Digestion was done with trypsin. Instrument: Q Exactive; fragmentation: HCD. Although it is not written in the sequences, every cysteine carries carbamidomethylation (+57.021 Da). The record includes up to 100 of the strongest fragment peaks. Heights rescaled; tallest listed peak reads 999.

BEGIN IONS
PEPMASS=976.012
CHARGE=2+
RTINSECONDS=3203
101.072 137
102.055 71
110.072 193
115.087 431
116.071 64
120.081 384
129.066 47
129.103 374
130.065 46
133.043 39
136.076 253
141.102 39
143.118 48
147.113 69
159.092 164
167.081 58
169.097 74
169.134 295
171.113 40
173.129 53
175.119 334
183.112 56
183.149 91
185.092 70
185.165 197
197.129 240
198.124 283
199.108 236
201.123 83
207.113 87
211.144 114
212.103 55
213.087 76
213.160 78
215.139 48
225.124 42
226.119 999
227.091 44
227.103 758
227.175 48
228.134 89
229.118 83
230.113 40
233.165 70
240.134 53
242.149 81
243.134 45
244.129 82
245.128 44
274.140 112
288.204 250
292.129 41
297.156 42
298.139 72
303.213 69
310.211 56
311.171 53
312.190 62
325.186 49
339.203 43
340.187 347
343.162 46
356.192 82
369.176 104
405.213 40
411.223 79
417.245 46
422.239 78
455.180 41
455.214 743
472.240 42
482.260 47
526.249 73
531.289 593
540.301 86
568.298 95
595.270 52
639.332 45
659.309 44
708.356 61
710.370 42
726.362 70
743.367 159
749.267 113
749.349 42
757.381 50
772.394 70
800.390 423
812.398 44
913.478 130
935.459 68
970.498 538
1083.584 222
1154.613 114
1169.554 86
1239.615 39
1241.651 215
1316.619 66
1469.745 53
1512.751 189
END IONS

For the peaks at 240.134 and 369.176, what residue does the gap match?
The interval measures 129.042 and matches glutamate (E), residue mass 129.043.

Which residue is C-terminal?
It is arginine (R).

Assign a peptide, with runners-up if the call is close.
1. AAPELDLSALGLGPDGGEIR	99%

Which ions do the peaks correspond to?
455.214 [int. PELD]; 531.289 [y5]; 970.498 [y10]; 115.087 [a2]; 800.390 [y8]; 340.187 [int. PEL]; 175.119 [y1]; 288.204 [y2]; 1083.584 [y11]; 1241.651 [y13]; 743.367 [y7]; 913.478 [y9]; 1154.613 [y12]; 369.176 [b4]; 568.298 [int. PELDL]; 228.134 [int. GLG]; 242.149 [int. ALG]; 411.223 [int. APEL]; 298.139 [int. APE]; 102.055 [E immonium]; 240.134 [b3]; 1469.745 [y15]; 325.186 [int. GLGP]; 482.260 [b5]; 417.245 [y3]; 710.370 [b7]

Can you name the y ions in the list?
y1, y2, y3, y5, y7, y8, y9, y10, y11, y12, y13 and y15.